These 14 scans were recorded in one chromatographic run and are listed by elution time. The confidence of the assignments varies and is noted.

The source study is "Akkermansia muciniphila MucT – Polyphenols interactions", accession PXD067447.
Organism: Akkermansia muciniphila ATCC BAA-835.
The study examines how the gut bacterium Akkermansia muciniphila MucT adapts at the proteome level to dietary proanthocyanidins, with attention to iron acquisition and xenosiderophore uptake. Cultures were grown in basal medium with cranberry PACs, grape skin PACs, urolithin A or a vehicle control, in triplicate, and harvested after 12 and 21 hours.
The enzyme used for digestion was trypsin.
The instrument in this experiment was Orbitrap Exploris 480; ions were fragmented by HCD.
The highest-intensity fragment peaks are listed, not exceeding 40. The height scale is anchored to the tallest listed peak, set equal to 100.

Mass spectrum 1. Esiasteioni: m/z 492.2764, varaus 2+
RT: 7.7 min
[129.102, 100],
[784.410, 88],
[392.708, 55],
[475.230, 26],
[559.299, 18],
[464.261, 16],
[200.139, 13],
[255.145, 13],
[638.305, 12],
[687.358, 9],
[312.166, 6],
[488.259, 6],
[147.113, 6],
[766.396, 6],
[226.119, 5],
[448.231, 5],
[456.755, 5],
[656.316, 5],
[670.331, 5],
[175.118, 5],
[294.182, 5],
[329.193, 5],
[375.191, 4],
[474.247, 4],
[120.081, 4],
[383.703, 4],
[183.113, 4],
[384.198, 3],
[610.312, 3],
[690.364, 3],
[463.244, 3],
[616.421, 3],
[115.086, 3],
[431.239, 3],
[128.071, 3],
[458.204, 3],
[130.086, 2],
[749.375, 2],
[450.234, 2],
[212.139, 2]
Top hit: AKPQAGHFK
How sure: 99%
Modified residues: none; Theoretical neutral mass: 982.5348 Da; Bond coverage: 8 of 8; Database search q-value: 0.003; Specificity: one end was not made by the enzyme
Fragment matches:
[129.102, 100] y1-H2O,
[784.410, 88] y7,
[392.708, 55] y7^2,
[475.230, 26] n/a,
[559.299, 18] y5,
[464.261, 16] n/a,
[200.139, 13] b2,
[255.145, 13] n/a,
[638.305, 12] int(PQAGHF),
[687.358, 9] y6,
[312.166, 6] n/a,
[488.259, 6] y4,
[147.113, 6] y1,
[766.396, 6] n/a,
[226.119, 5] int(PQ),
[448.231, 5] n/a,
[456.755, 5] y8^2,
[656.316, 5] n/a,
[670.331, 5] y6-NH3,
[175.118, 5] n/a,
[294.182, 5] y2,
[329.193, 5] n/a,
[375.191, 4] n/a,
[474.247, 4] n/a,
[120.081, 4] F immonium,
[383.703, 4] n/a,
[183.113, 4] b2-NH3,
[384.198, 3] y7-NH3^2,
[610.312, 3] n/a,
[690.364, 3] b7,
[463.244, 3] n/a,
[616.421, 3] n/a,
[115.086, 3] n/a,
[431.239, 3] y3,
[128.071, 3] n/a,
[458.204, 3] n/a,
[130.086, 2] y1-NH3,
[749.375, 2] n/a,
[450.234, 2] n/a,
[212.139, 2] n/a

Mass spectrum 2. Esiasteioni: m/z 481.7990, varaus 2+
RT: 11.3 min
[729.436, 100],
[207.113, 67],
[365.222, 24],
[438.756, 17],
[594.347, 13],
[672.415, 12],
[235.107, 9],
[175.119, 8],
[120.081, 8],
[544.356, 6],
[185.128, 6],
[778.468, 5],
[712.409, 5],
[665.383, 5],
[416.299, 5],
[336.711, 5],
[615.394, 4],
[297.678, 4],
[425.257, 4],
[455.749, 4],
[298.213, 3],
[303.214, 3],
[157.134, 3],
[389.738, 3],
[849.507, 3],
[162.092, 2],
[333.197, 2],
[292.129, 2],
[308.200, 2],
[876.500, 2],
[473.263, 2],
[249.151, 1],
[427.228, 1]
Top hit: IALAPHGKR
How sure: 99%
Modified residues: none; Theoretical neutral mass: 961.5821 Da; Bond coverage: 7 of 8; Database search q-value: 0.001; Specificity: one end was not made by the enzyme
Fragment matches:
[729.436, 100] n/a,
[207.113, 67] n/a,
[365.222, 24] n/a,
[438.756, 17] n/a,
[594.347, 13] y5,
[672.415, 12] n/a,
[235.107, 9] n/a,
[175.119, 8] y1,
[120.081, 8] n/a,
[544.356, 6] n/a,
[185.128, 6] b2,
[778.468, 5] y7,
[712.409, 5] n/a,
[665.383, 5] y6,
[416.299, 5] n/a,
[336.711, 5] n/a,
[615.394, 4] n/a,
[297.678, 4] y5^2,
[425.257, 4] y8^2,
[455.749, 4] n/a,
[298.213, 3] b3,
[303.214, 3] y2,
[157.134, 3] a2,
[389.738, 3] y7^2,
[849.507, 3] y8,
[162.092, 2] n/a,
[333.197, 2] y6^2,
[292.129, 2] n/a,
[308.200, 2] n/a,
[876.500, 2] n/a,
[473.263, 2] n/a,
[249.151, 1] y4^2,
[427.228, 1] n/a

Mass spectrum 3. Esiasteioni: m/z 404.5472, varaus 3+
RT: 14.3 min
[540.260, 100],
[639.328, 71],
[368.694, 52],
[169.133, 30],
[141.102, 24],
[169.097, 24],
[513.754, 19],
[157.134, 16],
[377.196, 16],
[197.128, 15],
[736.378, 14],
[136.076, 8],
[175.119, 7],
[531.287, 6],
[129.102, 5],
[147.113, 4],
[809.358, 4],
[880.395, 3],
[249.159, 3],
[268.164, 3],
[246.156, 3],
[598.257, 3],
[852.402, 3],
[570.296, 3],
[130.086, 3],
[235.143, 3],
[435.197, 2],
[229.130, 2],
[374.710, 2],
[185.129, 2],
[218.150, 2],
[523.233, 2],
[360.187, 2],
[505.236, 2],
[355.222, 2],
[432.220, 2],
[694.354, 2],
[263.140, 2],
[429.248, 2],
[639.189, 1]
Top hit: AIYDRYPNAK with an M+1 precursor
How sure: 90%
Modified residues: none; Theoretical neutral mass: 1209.6142 Da; Bond coverage: 7 of 9; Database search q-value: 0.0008
Fragment matches:
[540.260, 100] n/a,
[639.328, 71] n/a,
[368.694, 52] n/a,
[169.133, 30] n/a,
[141.102, 24] n/a,
[169.097, 24] n/a,
[513.754, 19] y8^2,
[157.134, 16] a2,
[377.196, 16] n/a,
[197.128, 15] n/a,
[736.378, 14] n/a,
[136.076, 8] Y immonium,
[175.119, 7] n/a,
[531.287, 6] n/a,
[129.102, 5] y1-H2O,
[147.113, 4] y1,
[809.358, 4] n/a,
[880.395, 3] n/a,
[249.159, 3] n/a,
[268.164, 3] n/a,
[246.156, 3] n/a,
[598.257, 3] n/a,
[852.402, 3] n/a,
[570.296, 3] y9^2,
[130.086, 3] y1-NH3,
[235.143, 3] n/a,
[435.197, 2] n/a,
[229.130, 2] n/a,
[374.710, 2] y6^2,
[185.129, 2] b2,
[218.150, 2] y2,
[523.233, 2] n/a,
[360.187, 2] n/a,
[505.236, 2] y8-NH3^2,
[355.222, 2] n/a,
[432.220, 2] y7^2,
[694.354, 2] n/a,
[263.140, 2] n/a,
[429.248, 2] y4,
[639.189, 1] n/a

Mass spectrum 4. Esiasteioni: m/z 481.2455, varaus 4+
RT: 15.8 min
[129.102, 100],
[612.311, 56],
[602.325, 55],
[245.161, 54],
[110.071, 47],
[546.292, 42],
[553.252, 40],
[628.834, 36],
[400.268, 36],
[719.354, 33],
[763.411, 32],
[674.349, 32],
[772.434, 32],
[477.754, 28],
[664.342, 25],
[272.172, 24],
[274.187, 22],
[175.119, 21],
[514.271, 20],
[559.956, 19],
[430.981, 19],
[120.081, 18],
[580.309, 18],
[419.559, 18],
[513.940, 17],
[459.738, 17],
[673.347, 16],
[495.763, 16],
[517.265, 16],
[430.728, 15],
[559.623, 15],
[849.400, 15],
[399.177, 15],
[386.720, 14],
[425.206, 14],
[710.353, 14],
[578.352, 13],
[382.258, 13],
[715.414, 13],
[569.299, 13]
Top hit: SDT[Dehydrated]PTIREMHGLSDKPR
How sure: 25%
Lower-ranked matches: SDTPT[Dehydrated]IREMHGLSDKPR (25%); S[Dehydrated]DTPTIREMHGLSDKPR (15%); SDTPTIRE[Dehydrated]MHGLSDKPR (15%)
Same sequence; the site is what is uncertain.
Fragment matches (best match):
[129.102, 100] n/a,
[612.311, 56] y16^3,
[602.325, 55] y5,
[245.161, 54] n/a,
[110.071, 47] H immonium,
[546.292, 42] y14^3,
[553.252, 40] n/a,
[628.834, 36] n/a,
[400.268, 36] y3,
[719.354, 33] n/a,
[763.411, 32] n/a,
[674.349, 32] n/a,
[772.434, 32] y7,
[477.754, 28] n/a,
[664.342, 25] n/a,
[272.172, 24] y2,
[274.187, 22] n/a,
[175.119, 21] y1,
[514.271, 20] y13^3 M+1,
[559.956, 19] n/a,
[430.981, 19] y15^4 M+1,
[120.081, 18] n/a,
[580.309, 18] n/a,
[419.559, 18] n/a,
[513.940, 17] y13^3,
[459.738, 17] n/a,
[673.347, 16] n/a,
[495.763, 16] n/a,
[517.265, 16] n/a,
[430.728, 15] y15^4,
[559.623, 15] n/a,
[849.400, 15] n/a,
[399.177, 15] n/a,
[386.720, 14] y7^2,
[425.206, 14] n/a,
[710.353, 14] n/a,
[578.352, 13] n/a,
[382.258, 13] y3-H2O,
[715.414, 13] y6,
[569.299, 13] n/a

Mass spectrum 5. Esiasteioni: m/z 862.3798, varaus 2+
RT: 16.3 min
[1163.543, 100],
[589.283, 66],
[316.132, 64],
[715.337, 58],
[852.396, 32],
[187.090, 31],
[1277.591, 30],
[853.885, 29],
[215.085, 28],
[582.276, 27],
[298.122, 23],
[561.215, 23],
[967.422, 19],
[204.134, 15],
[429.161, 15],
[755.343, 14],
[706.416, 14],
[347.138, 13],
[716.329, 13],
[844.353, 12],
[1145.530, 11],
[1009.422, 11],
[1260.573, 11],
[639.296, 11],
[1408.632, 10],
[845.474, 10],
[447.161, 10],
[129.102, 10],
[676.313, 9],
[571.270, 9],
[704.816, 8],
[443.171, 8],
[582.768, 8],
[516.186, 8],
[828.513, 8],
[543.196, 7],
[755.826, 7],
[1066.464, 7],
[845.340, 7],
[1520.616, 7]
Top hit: [Delta:H(2)C(2)]-GMTMNPVDHPNGGGEGK
How sure: 85%
Modified residues: an acetaldehyde adduct on the N-terminus; Theoretical neutral mass: 1722.7454 Da; Bond coverage: 8 of 16; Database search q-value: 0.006
Fragment matches:
[1163.543, 100] y12,
[589.283, 66] n/a,
[316.132, 64] b3,
[715.337, 58] y8,
[852.396, 32] y9,
[187.090, 31] a2,
[1277.591, 30] y13,
[853.885, 29] n/a,
[215.085, 28] b2,
[582.276, 27] y12^2,
[298.122, 23] b3-H2O,
[561.215, 23] b5,
[967.422, 19] y10,
[204.134, 15] y2,
[429.161, 15] b4-H2O,
[755.343, 14] y15^2,
[706.416, 14] n/a,
[347.138, 13] int(TMN),
[716.329, 13] n/a,
[844.353, 12] n/a,
[1145.530, 11] y12-H2O,
[1009.422, 11] b9,
[1260.573, 11] n/a,
[639.296, 11] y13^2,
[1408.632, 10] y14,
[845.474, 10] n/a,
[447.161, 10] n/a,
[129.102, 10] y1-H2O,
[676.313, 9] n/a,
[571.270, 9] n/a,
[704.816, 8] y14^2,
[443.171, 8] n/a,
[582.768, 8] n/a,
[516.186, 8] n/a,
[828.513, 8] n/a,
[543.196, 7] n/a,
[755.826, 7] n/a,
[1066.464, 7] n/a,
[845.340, 7] n/a,
[1520.616, 7] b15

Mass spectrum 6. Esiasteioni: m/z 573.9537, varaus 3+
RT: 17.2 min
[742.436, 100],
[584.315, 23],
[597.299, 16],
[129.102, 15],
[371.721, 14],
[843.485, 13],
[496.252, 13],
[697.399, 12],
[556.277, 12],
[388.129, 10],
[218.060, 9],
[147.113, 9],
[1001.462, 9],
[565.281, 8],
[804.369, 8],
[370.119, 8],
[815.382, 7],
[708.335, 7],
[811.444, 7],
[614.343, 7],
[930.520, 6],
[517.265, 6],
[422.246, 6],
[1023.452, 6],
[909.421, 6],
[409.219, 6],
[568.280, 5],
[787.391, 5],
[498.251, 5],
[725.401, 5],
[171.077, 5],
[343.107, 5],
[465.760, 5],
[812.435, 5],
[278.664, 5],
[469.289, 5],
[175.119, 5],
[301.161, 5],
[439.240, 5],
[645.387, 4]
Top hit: SGRPSVLNN[Ammonia-loss]SQTSFSR
How sure: 60%
Lower-ranked matches: SGRPSVLNNSQ[Ammonia-loss]TSFSR (10%)
Same sequence; the site is what is uncertain.
Fragment matches (best match):
[742.436, 100] n/a,
[584.315, 23] b6,
[597.299, 16] y5,
[129.102, 15] n/a,
[371.721, 14] n/a,
[843.485, 13] n/a,
[496.252, 13] y4,
[697.399, 12] b7,
[556.277, 12] n/a,
[388.129, 10] n/a,
[218.060, 9] n/a,
[147.113, 9] n/a,
[1001.462, 9] n/a,
[565.281, 8] n/a,
[804.369, 8] n/a,
[370.119, 8] n/a,
[815.382, 7] n/a,
[708.335, 7] y6-NH3,
[811.444, 7] b8,
[614.343, 7] n/a,
[930.520, 6] n/a,
[517.265, 6] n/a,
[422.246, 6] n/a,
[1023.452, 6] y9,
[909.421, 6] n/a,
[409.219, 6] y3,
[568.280, 5] prec-NH3^3,
[787.391, 5] n/a,
[498.251, 5] b10^2,
[725.401, 5] n/a,
[171.077, 5] n/a,
[343.107, 5] n/a,
[465.760, 5] n/a,
[812.435, 5] n/a,
[278.664, 5] n/a,
[469.289, 5] n/a,
[175.119, 5] y1,
[301.161, 5] b3,
[439.240, 5] n/a,
[645.387, 4] n/a

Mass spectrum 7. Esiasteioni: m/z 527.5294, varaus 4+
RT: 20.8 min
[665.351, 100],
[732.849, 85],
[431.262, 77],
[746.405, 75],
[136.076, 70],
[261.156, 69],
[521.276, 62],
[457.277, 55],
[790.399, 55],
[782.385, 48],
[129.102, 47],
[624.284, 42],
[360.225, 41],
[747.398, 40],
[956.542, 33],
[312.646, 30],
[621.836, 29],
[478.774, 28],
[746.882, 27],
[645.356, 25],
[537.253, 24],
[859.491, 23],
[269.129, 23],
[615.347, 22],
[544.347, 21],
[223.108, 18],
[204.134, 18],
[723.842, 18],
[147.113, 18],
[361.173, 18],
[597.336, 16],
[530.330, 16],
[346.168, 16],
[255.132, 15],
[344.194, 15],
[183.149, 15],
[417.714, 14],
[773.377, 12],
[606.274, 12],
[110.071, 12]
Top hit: KTNIASYSC[Propionamide]RPGDVIAVGGK
How sure: 70%
Fragment matches:
[665.351, 100] y13^2,
[732.849, 85] b13^2,
[431.262, 77] y5,
[746.405, 75] n/a,
[136.076, 70] Y immonium,
[261.156, 69] y3,
[521.276, 62] n/a,
[457.277, 55] b4,
[790.399, 55] y15^2,
[782.385, 48] b14^2,
[129.102, 47] y1-H2O,
[624.284, 42] n/a,
[360.225, 41] y4,
[747.398, 40] n/a,
[956.542, 33] n/a,
[312.646, 30] n/a,
[621.836, 29] y12^2,
[478.774, 28] n/a,
[746.882, 27] y14^2,
[645.356, 25] n/a,
[537.253, 24] n/a,
[859.491, 23] n/a,
[269.129, 23] n/a,
[615.347, 22] b6,
[544.347, 21] y6,
[223.108, 18] n/a,
[204.134, 18] y2,
[723.842, 18] b13-H2O^2,
[147.113, 18] y1,
[361.173, 18] n/a,
[597.336, 16] b6-H2O,
[530.330, 16] n/a,
[346.168, 16] n/a,
[255.132, 15] n/a,
[344.194, 15] b3,
[183.149, 15] n/a,
[417.714, 14] n/a,
[773.377, 12] b14-H2O^2,
[606.274, 12] n/a,
[110.071, 12] n/a

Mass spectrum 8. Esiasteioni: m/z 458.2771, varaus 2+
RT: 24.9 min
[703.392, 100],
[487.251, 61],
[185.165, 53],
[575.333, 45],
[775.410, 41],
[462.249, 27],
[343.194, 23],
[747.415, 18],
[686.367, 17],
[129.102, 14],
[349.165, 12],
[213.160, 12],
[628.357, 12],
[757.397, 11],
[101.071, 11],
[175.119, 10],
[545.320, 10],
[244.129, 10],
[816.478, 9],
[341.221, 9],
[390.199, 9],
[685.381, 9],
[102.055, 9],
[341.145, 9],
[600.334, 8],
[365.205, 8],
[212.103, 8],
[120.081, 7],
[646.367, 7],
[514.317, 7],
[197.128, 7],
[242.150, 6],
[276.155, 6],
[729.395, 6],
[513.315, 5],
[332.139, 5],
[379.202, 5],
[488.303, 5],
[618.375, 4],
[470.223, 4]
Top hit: VIQILC[Propionamide]R
How sure: 90%
Modified residues: propionamide on C6; Theoretical neutral mass: 914.5372 Da; Bond coverage: 6 of 6; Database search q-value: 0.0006
Fragment matches:
[703.392, 100] y5,
[487.251, 61] n/a,
[185.165, 53] a2,
[575.333, 45] y4,
[775.410, 41] n/a,
[462.249, 27] y3,
[343.194, 23] n/a,
[747.415, 18] n/a,
[686.367, 17] y5-NH3,
[129.102, 14] n/a,
[349.165, 12] y2,
[213.160, 12] b2,
[628.357, 12] n/a,
[757.397, 11] n/a,
[101.071, 11] Q immonium,
[175.119, 10] y1,
[545.320, 10] n/a,
[244.129, 10] n/a,
[816.478, 9] y6,
[341.221, 9] b3,
[390.199, 9] n/a,
[685.381, 9] n/a,
[102.055, 9] n/a,
[341.145, 9] n/a,
[600.334, 8] n/a,
[365.205, 8] n/a,
[212.103, 8] n/a,
[120.081, 7] n/a,
[646.367, 7] n/a,
[514.317, 7] n/a,
[197.128, 7] n/a,
[242.150, 6] int(IQ),
[276.155, 6] n/a,
[729.395, 6] n/a,
[513.315, 5] n/a,
[332.139, 5] y2-NH3,
[379.202, 5] n/a,
[488.303, 5] n/a,
[618.375, 4] n/a,
[470.223, 4] n/a

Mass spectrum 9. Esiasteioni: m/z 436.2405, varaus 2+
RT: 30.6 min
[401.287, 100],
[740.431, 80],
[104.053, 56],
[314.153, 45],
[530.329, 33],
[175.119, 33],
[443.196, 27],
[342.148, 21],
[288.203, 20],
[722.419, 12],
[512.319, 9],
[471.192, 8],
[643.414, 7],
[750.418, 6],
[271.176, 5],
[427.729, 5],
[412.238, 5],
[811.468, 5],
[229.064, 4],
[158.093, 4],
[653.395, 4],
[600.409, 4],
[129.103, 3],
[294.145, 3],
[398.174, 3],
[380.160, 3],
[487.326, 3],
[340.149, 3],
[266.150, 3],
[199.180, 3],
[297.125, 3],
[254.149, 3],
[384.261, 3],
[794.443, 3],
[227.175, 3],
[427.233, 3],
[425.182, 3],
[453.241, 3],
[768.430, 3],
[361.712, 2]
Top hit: MN[Ammonia-loss]LELLR
How sure: 75%
Fragment matches:
[401.287, 100] y3,
[740.431, 80] y6,
[104.053, 56] M immonium,
[314.153, 45] a3,
[530.329, 33] y4,
[175.119, 33] y1,
[443.196, 27] a4,
[342.148, 21] b3,
[288.203, 20] y2,
[722.419, 12] y6-H2O,
[512.319, 9] y4-H2O,
[471.192, 8] b4,
[643.414, 7] y5,
[750.418, 6] n/a,
[271.176, 5] y2-NH3,
[427.729, 5] prec-NH3^2,
[412.238, 5] n/a,
[811.468, 5] n/a,
[229.064, 4] b2,
[158.093, 4] y1-NH3,
[653.395, 4] n/a,
[600.409, 4] n/a,
[129.103, 3] n/a,
[294.145, 3] n/a,
[398.174, 3] n/a,
[380.160, 3] n/a,
[487.326, 3] n/a,
[340.149, 3] int(N[Ammonia-loss]LE),
[266.150, 3] n/a,
[199.180, 3] int(LL-CO),
[297.125, 3] n/a,
[254.149, 3] n/a,
[384.261, 3] y3-NH3,
[794.443, 3] n/a,
[227.175, 3] int(LL),
[427.233, 3] prec-H2O^2,
[425.182, 3] n/a,
[453.241, 3] n/a,
[768.430, 3] n/a,
[361.712, 2] y6-H2O^2

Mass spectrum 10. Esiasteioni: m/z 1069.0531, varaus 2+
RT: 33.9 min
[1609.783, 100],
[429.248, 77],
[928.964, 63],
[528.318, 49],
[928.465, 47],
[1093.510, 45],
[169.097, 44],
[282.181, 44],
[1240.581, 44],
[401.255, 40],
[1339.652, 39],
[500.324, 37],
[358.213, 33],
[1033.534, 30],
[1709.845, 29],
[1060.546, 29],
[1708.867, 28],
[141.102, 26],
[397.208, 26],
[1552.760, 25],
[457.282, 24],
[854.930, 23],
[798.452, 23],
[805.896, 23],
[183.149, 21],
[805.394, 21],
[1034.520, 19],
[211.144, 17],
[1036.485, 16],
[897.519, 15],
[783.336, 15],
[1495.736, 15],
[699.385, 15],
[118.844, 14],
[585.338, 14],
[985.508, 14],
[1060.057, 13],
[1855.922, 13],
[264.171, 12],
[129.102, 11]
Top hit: APIFVGGGVVFGPRPC[Propionamide]DYSK
How sure: 70%
Fragment matches:
[1609.783, 100] y15,
[429.248, 77] b4,
[928.964, 63] y17^2 M+1,
[528.318, 49] b5,
[928.465, 47] y17^2,
[1093.510, 45] y9,
[169.097, 44] b2,
[282.181, 44] b3,
[1240.581, 44] y10,
[401.255, 40] a4,
[1339.652, 39] y11,
[500.324, 37] a5,
[358.213, 33] int(PIF),
[1033.534, 30] y19^2,
[1709.845, 29] n/a,
[1060.546, 29] prec-NH3^2,
[1708.867, 28] n/a,
[141.102, 26] a2,
[397.208, 26] y3,
[1552.760, 25] y14,
[457.282, 24] int(PIFV),
[854.930, 23] y16^2,
[798.452, 23] b9,
[805.896, 23] y15^2 M+1,
[183.149, 21] int(PI-CO),
[805.394, 21] y15^2,
[1034.520, 19] n/a,
[211.144, 17] int(PI),
[1036.485, 16] y8,
[897.519, 15] b10,
[783.336, 15] y6,
[1495.736, 15] y13,
[699.385, 15] b8,
[118.844, 14] n/a,
[585.338, 14] b6,
[985.508, 14] n/a,
[1060.057, 13] n/a,
[1855.922, 13] y17,
[264.171, 12] b3-H2O,
[129.102, 11] y1-H2O

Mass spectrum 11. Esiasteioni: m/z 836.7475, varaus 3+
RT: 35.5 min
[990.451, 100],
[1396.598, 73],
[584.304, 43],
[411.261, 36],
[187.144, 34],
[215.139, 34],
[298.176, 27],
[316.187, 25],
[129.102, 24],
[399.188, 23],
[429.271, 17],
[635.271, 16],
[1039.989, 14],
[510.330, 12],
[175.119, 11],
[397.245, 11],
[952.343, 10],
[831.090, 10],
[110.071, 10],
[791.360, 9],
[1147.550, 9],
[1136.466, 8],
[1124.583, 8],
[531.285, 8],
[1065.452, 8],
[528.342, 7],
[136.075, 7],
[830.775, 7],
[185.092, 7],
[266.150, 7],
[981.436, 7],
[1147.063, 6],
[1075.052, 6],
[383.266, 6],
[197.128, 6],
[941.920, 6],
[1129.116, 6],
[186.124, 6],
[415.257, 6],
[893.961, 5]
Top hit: TLTLVPSVDGKPYALDSDGNCWR with an M+1 precursor
How sure: 99%
Modified residues: none; Theoretical neutral mass: 2506.2162 Da; Bond coverage: 12 of 22; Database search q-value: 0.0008
Fragment matches:
[990.451, 100] y18^2,
[1396.598, 73] y12,
[584.304, 43] int(PSVDGK),
[411.261, 36] b4-H2O,
[187.144, 34] a2,
[215.139, 34] b2,
[298.176, 27] b3-H2O,
[316.187, 25] b3,
[129.102, 24] n/a,
[399.188, 23] int(PSVD),
[429.271, 17] b4,
[635.271, 16] y5,
[1039.989, 14] y19^2,
[510.330, 12] b5-H2O,
[175.119, 11] y1,
[397.245, 11] int(LVPS),
[952.343, 10] y8,
[831.090, 10] n/a,
[110.071, 10] n/a,
[791.360, 9] y14^2,
[1147.550, 9] n/a,
[1136.466, 8] y10,
[1124.583, 8] n/a,
[531.285, 8] n/a,
[1065.452, 8] y9,
[528.342, 7] b5,
[136.075, 7] Y immonium,
[830.775, 7] n/a,
[185.092, 7] int(PS),
[266.150, 7] n/a,
[981.436, 7] y18-H2O^2,
[1147.063, 6] y21^2,
[1075.052, 6] n/a,
[383.266, 6] n/a,
[197.128, 6] b2-H2O,
[941.920, 6] y17^2,
[1129.116, 6] n/a,
[186.124, 6] int(GK),
[415.257, 6] n/a,
[893.961, 5] n/a

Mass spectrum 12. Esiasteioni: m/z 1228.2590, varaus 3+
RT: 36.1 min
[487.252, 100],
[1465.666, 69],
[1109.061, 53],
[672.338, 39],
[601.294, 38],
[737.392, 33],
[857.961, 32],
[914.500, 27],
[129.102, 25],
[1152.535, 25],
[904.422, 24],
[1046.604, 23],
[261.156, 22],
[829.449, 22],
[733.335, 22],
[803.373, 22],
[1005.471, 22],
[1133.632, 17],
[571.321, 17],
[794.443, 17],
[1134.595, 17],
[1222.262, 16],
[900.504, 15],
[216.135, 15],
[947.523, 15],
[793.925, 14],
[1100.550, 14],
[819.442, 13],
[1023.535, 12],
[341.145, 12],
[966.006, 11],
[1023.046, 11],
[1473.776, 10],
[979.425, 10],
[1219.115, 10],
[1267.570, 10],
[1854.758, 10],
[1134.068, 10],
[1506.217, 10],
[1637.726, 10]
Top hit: SKNQLTFKVSGPADIAGICNGDPTDFTTMANPENK with an M+1 precursor
How sure: 90%
Modified residues: none; Theoretical neutral mass: 3680.7451 Da; Bond coverage: 23 of 34
Fragment matches:
[487.252, 100] y4,
[1465.666, 69] y13,
[1109.061, 53] b22^2,
[672.338, 39] y6,
[601.294, 38] y5,
[737.392, 33] b14^2,
[857.961, 32] b17^2,
[914.500, 27] b18^2,
[129.102, 25] y1-H2O,
[1152.535, 25] y10,
[904.422, 24] y8,
[1046.604, 23] b9,
[261.156, 22] y2,
[829.449, 22] b16^2,
[733.335, 22] y13^2,
[803.373, 22] y7,
[1005.471, 22] y9,
[1133.632, 17] b10,
[571.321, 17] b5,
[794.443, 17] n/a,
[1134.595, 17] n/a,
[1222.262, 16] prec-NH3^3,
[900.504, 15] n/a,
[216.135, 15] b2,
[947.523, 15] b8,
[793.925, 14] b15^2,
[1100.550, 14] b22-NH3^2,
[819.442, 13] b7,
[1023.535, 12] n/a,
[341.145, 12] int(NPE),
[966.006, 11] b19^2,
[1023.046, 11] b20^2,
[1473.776, 10] b14,
[979.425, 10] n/a,
[1219.115, 10] n/a,
[1267.570, 10] y11,
[1854.758, 10] y17,
[1134.068, 10] n/a,
[1506.217, 10] n/a,
[1637.726, 10] y15

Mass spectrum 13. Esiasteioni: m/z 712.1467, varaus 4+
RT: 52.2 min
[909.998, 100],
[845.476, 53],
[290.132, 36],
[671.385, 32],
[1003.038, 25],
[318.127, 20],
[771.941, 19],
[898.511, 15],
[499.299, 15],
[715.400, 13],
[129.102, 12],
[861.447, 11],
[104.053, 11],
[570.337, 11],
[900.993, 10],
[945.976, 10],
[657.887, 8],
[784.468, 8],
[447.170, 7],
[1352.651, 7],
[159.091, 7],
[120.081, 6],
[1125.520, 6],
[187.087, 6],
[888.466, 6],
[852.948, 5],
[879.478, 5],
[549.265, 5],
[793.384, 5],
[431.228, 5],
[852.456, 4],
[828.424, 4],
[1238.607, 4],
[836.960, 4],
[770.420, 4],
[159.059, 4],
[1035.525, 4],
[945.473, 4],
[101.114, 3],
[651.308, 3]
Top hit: no confident match

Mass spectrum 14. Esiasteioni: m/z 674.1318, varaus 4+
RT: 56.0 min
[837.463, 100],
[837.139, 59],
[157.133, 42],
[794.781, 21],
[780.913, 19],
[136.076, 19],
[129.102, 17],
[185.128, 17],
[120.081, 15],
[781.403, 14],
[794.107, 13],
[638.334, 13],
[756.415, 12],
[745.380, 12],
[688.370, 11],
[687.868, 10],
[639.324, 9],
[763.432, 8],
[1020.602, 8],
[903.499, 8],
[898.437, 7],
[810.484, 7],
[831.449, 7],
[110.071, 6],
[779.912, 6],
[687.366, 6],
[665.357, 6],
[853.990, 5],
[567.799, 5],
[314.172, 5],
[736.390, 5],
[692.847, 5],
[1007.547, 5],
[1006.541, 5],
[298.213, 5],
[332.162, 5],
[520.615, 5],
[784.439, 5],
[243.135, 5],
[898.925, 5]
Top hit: AIELVRPGALLADVC[Propionamide]AAVEGFVRPR
How sure: 35%
Fragment matches:
[837.463, 100] n/a,
[837.139, 59] y23^3,
[157.133, 42] a2,
[794.781, 21] n/a,
[780.913, 19] y14^2,
[136.076, 19] n/a,
[129.102, 17] n/a,
[185.128, 17] b2,
[120.081, 15] F immonium,
[781.403, 14] n/a,
[794.107, 13] y22^3,
[638.334, 13] y11^2,
[756.415, 12] y21^3,
[745.380, 12] y13^2,
[688.370, 11] y12^2 M+1,
[687.868, 10] y12^2,
[639.324, 9] n/a,
[763.432, 8] n/a,
[1020.602, 8] b10,
[903.499, 8] n/a,
[898.437, 7] n/a,
[810.484, 7] n/a,
[831.449, 7] n/a,
[110.071, 6] n/a,
[779.912, 6] n/a,
[687.366, 6] n/a,
[665.357, 6] n/a,
[853.990, 5] n/a,
[567.799, 5] n/a,
[314.172, 5] b3,
[736.390, 5] y13-H2O^2,
[692.847, 5] n/a,
[1007.547, 5] n/a,
[1006.541, 5] y19^2,
[298.213, 5] int(ALL),
[332.162, 5] n/a,
[520.615, 5] n/a,
[784.439, 5] n/a,
[243.135, 5] int(IE),
[898.925, 5] n/a